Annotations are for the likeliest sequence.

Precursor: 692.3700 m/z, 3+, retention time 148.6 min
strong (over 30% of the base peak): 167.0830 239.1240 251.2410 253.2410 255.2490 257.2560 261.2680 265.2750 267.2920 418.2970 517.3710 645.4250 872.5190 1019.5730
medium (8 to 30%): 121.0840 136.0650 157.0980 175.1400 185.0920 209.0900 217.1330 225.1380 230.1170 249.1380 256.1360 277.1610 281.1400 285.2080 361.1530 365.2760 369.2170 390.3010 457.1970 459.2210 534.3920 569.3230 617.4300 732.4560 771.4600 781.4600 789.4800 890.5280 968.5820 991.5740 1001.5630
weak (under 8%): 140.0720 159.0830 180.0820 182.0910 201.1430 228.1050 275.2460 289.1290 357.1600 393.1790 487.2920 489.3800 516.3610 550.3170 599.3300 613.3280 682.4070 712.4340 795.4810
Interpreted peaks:
517.3710: b2
645.4250: b3
418.2970: b1
1019.5730: b7
872.5190: b6-H2O
459.2210: internal-PFVD
890.5280: b6
732.4560: b4
230.1170: y2
789.4800: b5
1001.5630: b7-H2O
617.4300: a3
991.5740: a7
390.3010: a1
771.4600: b5-H2O
489.3800: a2
ID: [TMTpro]-LVQSGTEPSALPFVDPN (confidence 0.99)
Mods: a TMTpro tag on the N-terminus; Monoisotopic mass: 2074.0907 Da; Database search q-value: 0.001; Neutral mass: 2074.088 Da; Order not shown by the fragments: P8-D15, P16-N17

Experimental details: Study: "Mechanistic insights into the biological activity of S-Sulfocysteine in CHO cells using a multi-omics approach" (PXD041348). Sample: Cricetulus griseus. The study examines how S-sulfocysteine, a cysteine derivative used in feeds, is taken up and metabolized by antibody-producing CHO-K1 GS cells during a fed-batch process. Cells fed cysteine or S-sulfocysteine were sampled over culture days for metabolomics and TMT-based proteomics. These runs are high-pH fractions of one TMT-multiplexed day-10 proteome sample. Sample conditions: run type: fraction series; strain: CHO-K1 GS; material: cells; extract: tryptic peptides, high pH reversed-phase fraction; fraction: fraction 2. Peptides were produced with trypsin as the protease. The mass spectrometer was timsTOF Pro.